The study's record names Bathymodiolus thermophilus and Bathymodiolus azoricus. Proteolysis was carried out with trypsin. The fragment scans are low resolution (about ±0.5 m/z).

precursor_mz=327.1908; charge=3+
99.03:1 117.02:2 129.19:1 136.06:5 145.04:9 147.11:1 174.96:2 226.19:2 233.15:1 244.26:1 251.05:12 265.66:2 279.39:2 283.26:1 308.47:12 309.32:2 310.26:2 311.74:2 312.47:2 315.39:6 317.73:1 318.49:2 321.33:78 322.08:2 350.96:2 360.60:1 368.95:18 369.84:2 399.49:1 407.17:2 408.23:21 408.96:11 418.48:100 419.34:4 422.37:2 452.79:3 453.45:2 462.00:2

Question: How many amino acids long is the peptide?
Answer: 9 residues in total.

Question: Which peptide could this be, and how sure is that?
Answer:
#1 GSVNISFKK	99%

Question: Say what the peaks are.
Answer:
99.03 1 unassigned
117.02 2 a2
129.19 1 unassigned
136.06 5 unassigned
145.04 9 b2
147.11 1 unassigned
174.96 2 unassigned
226.19 2 b3-H2O
233.15 1 unassigned
244.26 1 unassigned
251.05 12 unassigned
265.66 2 unassigned
279.39 2 unassigned
283.26 1 unassigned
308.47 12 y8^3
309.32 2 unassigned
310.26 2 unassigned
311.74 2 y5^2
312.47 2 unassigned
315.39 6 unassigned
317.73 1 unassigned
318.49 2 unassigned
321.33 78 parent-H2O^3
322.08 2 unassigned
350.96 2 unassigned
360.60 1 unassigned
368.95 18 y6^2
369.84 2 unassigned
399.49 1 unassigned
407.17 2 unassigned
408.23 21 b8-H2O^2
408.96 11 unassigned
418.48 100 y7^2
419.34 4 unassigned
422.37 2 unassigned
452.79 3 unassigned
453.45 2 unassigned
462.00 2 y8^2

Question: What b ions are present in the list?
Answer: b2.

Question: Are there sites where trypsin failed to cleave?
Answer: Missed cleavages: 1; C-terminal to K8.